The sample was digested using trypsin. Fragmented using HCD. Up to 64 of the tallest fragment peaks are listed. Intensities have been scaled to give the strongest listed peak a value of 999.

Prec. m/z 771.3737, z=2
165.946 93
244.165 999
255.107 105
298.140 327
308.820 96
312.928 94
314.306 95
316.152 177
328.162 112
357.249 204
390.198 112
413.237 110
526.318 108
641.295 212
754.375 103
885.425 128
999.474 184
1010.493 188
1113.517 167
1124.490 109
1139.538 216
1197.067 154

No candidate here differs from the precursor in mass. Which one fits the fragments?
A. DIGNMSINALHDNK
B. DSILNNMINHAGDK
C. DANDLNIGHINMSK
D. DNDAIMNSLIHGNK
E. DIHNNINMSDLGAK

Best fit: B

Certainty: very strong
Identified fragments:
390.198	y4
641.295	y6
754.375	y7
885.425	y8
999.474	y9
1113.517	y10
316.152	b3
298.140	b3-18